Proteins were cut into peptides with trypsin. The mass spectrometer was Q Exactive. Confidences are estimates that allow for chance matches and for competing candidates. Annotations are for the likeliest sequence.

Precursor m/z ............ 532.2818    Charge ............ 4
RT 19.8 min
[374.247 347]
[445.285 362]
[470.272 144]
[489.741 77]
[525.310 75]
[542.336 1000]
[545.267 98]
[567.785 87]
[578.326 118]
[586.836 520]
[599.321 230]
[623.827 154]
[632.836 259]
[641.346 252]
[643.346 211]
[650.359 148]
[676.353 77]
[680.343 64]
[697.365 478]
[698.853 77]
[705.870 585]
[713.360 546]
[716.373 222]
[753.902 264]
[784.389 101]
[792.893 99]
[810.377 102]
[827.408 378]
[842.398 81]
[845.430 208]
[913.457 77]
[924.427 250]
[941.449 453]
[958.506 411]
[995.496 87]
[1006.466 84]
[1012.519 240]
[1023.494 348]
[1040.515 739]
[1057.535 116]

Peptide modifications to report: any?
Yes, report propionamide on C13.

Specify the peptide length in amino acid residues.
18 amino acid residues.

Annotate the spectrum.
374.247 -> y3 +INK | 445.285 -> y4 +A | 542.336 -> y5 +P | 716.373 -> y6 +C[+71.0371] | 845.430 -> y7 +E | 958.506 -> y8 +L | 650.359 -> y11^2+ +NVK | 676.353 -> y17^3+ | 470.272 -> b4 | 599.321 -> b5 +E | 713.360 -> b6 +N | 827.408 -> b7 +N | 941.449 -> b8 +N | 1040.515 -> b9 +V | 641.346 -> b11^2+ +KL | 705.870 -> b12^2+ +E | 792.893 -> b13^2+ +C[+71.0371] | 525.310 -> y5-NH3 | 698.853 -> y12-NH3^2+ | 810.377 -> b7-NH3 | 924.427 -> b8-NH3 | 1023.494 -> b9-NH3 | 632.836 -> b11-NH3^2+ | 697.365 -> b12-NH3^2+ | 784.389 -> b13-NH3^2+ | 913.457 -> a8 | 1012.519 -> a9

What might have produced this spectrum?
VVRDENNNVKLEC[+71.0371]PAINK
Confidence: 90%
Lower-ranked matches: -

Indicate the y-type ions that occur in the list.
y3, y4, y5, y6, y7, y8, y11 and y17.

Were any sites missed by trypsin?
The count is 2, after R3 and K10.

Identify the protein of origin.
Heat shock 70 kDa protein 6, chloroplastic (HSP70-6, Q9STW6), residues 167 to 184 (not unique: other genes encoding it, 1).

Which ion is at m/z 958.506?
The peak at m/z 958.506 is y8: the last 8 residues (LECPAINK), charge 1+.